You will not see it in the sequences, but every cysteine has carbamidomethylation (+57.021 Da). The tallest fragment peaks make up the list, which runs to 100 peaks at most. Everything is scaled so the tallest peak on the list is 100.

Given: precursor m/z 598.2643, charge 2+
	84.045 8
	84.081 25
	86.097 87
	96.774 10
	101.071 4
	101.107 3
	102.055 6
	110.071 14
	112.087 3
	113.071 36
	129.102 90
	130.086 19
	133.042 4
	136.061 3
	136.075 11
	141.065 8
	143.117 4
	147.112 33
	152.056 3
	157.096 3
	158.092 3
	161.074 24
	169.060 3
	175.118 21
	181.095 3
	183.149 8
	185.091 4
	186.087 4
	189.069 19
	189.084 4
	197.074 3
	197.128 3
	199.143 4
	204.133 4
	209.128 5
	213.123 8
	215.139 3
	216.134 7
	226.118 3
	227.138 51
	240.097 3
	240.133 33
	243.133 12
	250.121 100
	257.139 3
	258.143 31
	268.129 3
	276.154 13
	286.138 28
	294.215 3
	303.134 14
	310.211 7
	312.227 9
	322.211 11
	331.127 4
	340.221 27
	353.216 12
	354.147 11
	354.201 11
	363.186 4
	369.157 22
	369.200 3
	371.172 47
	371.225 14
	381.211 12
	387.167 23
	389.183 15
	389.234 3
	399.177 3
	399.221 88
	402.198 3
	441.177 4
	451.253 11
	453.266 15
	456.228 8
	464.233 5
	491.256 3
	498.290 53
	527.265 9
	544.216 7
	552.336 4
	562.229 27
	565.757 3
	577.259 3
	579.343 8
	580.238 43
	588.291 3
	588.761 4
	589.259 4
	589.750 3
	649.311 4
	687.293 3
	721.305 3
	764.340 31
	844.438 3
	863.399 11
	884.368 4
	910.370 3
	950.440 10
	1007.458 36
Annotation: 147.11 [y1+ +K], 276.15 [y2+ +E], 363.19 [y3+ +S], 464.23 [y4+ +T], 649.31 [y6+ +NA], 764.34 [y7+ +D], 863.40 [y8+ +V], 950.44 [y9+ +S], 1007.46 [y10+ +G], 189.07 [b2+ +GM], 129.10 [y1-H2O+], 130.09 [y1-NH3+], 258.14 [y2-H2O+], 161.07 [a2+], 589.26 [p-H2O++], 589.75 [p-NH3++], 84.05 [immonium E-H2O], 84.08 [immonium K-NH3], 101.11 [immonium K], 102.06 [immonium E]
First choice: GMGSVDNATSEK
Confidence in the match: firm, 99%
Mods: none; Molecular formula: C46H78N14O21S; Monoisotopic mass: 1194.5187 Da; Mass error: -3.9 ppm; Measured neutral mass: 1194.514 Da; Cleavage: one end was not made by the enzyme

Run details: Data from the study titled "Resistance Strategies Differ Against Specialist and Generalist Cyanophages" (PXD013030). Conditions of this sample: organism: Synechococcus; treatment: cyanophage infection. enzyme=trypsin. Mass spectrometer: Q Exactive. Fragmentation method: HCD.